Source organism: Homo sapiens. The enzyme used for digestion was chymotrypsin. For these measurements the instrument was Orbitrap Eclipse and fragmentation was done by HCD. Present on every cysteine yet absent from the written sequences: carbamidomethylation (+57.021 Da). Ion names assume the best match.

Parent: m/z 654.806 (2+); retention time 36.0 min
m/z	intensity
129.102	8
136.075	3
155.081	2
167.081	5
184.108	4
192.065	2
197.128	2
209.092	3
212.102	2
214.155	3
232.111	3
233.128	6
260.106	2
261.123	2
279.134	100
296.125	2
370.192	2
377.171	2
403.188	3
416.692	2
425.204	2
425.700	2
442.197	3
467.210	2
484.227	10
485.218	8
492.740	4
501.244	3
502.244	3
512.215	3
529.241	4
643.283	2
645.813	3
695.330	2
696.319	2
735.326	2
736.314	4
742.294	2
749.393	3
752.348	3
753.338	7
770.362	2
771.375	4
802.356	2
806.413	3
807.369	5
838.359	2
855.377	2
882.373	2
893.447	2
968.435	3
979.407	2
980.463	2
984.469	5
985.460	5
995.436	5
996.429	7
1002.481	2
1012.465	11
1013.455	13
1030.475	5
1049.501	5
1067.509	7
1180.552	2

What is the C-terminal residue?
Tyrosine (Y).

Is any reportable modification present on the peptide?
No reportable modification.

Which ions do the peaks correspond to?
279.134 [y2], 442.197 [y3], 807.369 [y7], 1049.501 [y9], 1180.552 [y10], 260.106 [b2], 502.244 [b4], 770.362 [b7], 1030.475 [b9], 261.123 [y2-H2O], 370.192 [b3-H2O], 485.218 [b4-NH3], 695.330 [b6-H2O], 696.319 [b6-NH3], 752.348 [b7-H2O], 753.338 [b7-NH3], 377.171 [b7-NH3(2+)], 425.204 [b8-H2O(2+)], 425.700 [b8-NH3(2+)], 1012.465 [b9-H2O], 1013.455 [b9-NH3], 232.111 [a2], 1002.481 [a9], 155.081 [int GP], 184.108 [int NP-CO], 212.102 [int NP], 529.241 [int PNGPY], 136.075 [Imm-Y]

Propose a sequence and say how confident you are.
* QMKNPNGPYPY [99%]
Looks chimeric with: QLSSSGPNSRLY [z=2] - 749.393 [y6], 806.413 [y7], 893.447 [y8], 1067.509 [y10]